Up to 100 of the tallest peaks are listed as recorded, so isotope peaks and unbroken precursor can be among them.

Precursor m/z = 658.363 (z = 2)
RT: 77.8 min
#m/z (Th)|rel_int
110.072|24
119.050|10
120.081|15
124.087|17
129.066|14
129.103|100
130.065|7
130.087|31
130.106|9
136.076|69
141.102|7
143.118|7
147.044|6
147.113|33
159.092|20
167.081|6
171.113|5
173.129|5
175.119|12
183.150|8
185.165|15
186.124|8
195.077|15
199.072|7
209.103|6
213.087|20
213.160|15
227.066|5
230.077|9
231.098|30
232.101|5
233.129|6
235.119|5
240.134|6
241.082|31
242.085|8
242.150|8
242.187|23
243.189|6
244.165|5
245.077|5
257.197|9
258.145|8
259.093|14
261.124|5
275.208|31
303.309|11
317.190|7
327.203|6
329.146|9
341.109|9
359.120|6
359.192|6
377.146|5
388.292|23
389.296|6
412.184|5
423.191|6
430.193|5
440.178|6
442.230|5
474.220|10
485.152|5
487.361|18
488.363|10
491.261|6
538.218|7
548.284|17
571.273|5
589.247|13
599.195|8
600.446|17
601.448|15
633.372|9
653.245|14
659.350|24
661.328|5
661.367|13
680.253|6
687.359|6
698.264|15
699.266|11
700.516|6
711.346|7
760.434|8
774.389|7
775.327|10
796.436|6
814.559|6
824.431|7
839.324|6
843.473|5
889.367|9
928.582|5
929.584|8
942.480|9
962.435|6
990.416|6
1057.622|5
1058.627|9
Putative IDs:
#1 EEEDNVLVLKK, 99%
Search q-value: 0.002
Protein match: Protein disulfide-isomerase (P4hb, P09103)
Protein positions: 23-33
Protein's organism: Mus musculus
Measured neutral mass: 1314.711 Da
Peptide ends: one end was not made by the enzyme
Interpreted peaks: 129.10: y1-18; 147.11: y1; 130.09: y1-17; 275.21: y2; 241.08: b2-18; 231.10: a2; 388.29: y3; 487.36: y4; 600.45: y5; 698.26: b6-18; 259.09: b2; 699.27: b6-18 isotope; 488.36: y4 isotope; 257.20: y2-18; 130.11: y1-18 isotope; 341.11: int EDN-18; 329.15: int DNV; 242.09: b2-18 isotope; 599.20: b5-18; 389.30: y3 isotope; 359.12: int EDN; 327.20: int NVL; 928.58: y8; 232.10: a2 isotope; 442.23: int DNVL; 485.15: b4-18; 1057.62: y9

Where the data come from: The sample analysed here came from Mus musculus. Sample conditions: strain: C57BL/6J; material: isolated lung alveolar type 2 cells; genotype: Sftpc I73T knock-in (I73T/CreERT). Peptides were generated by digestion with trypsin. These are HCD spectra acquired on Q Exactive HF.